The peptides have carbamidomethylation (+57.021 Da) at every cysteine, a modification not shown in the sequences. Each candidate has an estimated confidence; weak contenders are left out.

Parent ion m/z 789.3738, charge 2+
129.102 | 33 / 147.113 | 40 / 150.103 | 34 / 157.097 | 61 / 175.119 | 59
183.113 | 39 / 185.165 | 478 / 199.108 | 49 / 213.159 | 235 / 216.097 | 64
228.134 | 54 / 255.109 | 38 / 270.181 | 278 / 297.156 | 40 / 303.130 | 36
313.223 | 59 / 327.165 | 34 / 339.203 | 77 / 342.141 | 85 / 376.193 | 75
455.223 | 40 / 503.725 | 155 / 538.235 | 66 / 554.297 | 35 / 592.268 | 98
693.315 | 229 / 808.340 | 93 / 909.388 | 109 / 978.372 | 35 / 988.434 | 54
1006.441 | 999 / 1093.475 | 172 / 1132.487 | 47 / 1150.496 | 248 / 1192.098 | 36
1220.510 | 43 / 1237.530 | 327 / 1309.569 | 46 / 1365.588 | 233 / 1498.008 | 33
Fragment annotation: 175.119 is y1 +R, 376.193 is y3 +NS, 592.268 is y5 +SE, 693.315 is y6 +T, 808.340 is y7 +D, 909.388 is y8 +T, 1006.441 is y9 +P, 503.725 is y9++, 1093.475 is y10 +S, 1150.496 is y11 +G, 1237.530 is y12 +S, 1365.588 is y14 +GA, 213.159 is b2 +LV, 270.181 is b3 +G, 988.434 is y9-H2O, 538.235 is y10-H2O++, 1132.487 is y11-H2O, 1220.510 is y12-NH3, 554.297 is b7-H2O, 185.165 is a2, 129.102 is int(VG-CO), 157.097 is int(VG), 199.108 is int(PT), 216.097 is int(GAS), 228.134 is int(VGA), 303.130 is int(ASGS)
Candidate peptides:
#1 LVGASGSPTDTSENSR, probability 0.99
Molecular formula: C62H104N20O28
Error: +0.1 ppm
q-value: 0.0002
Source protein: Gasdermin Eb (GSDME, A0A671UVK0)
Location: 254-269
Taxon: Sparus aurata
Order taken from the database: L1-V2, S12-E13, N14-S15

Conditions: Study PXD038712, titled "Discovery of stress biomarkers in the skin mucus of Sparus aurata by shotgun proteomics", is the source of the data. Material from Sparus aurata was analysed. Recorded for this sample: material: skin mucus; treatment: hypoxia. Peptides were produced with trypsin as the protease. Instrument: Q Exactive.